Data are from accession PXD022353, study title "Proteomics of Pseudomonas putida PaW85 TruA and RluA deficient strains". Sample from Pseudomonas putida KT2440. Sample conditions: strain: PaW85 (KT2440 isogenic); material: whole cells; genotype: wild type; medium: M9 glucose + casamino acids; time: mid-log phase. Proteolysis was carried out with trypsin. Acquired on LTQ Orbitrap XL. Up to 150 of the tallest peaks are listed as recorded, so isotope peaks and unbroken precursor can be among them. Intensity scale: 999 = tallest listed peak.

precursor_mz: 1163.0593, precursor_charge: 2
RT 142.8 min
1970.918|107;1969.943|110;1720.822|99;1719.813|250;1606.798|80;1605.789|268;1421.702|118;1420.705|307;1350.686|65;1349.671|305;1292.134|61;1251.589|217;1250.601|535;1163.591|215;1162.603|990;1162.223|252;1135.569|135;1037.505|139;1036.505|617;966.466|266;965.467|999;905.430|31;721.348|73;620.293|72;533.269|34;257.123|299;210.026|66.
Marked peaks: 533.269 y5, 620.293 y6 +S, 721.348 y7 +T, 965.467 y9 +PF, 1036.505 y10 +A, 1135.569 y11 +V, 1250.601 y12 +D, 1349.671 y13 +V, 1420.705 y14 +A, 1605.789 y16 +GQ, 1719.813 y17 +N, 1969.943 y19 +SY, 257.123 b3 +GAQ, 966.466 y9 13C, 1037.505 y10 13C, 1350.686 y13 13C, 1421.702 y14 13C, 1606.798 y16 13C, 1720.822 y17 13C
Match: GAQVSYNGQAVDVAPFTSGETAR
Conf.: 0.99
Modified residues: none | Molecular formula: C99H153N29O36 | Mass error: +0.3 ppm | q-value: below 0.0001 | Protein match: Transcriptional regulator, Cro/CI family (PP_0852, Q88PJ8) | Residues: 308-330 | Species: Pseudomonas putida | Stretches of unproven order: G1-Q3, S5-Y6, G8-Q9, P15-F16, G19-R23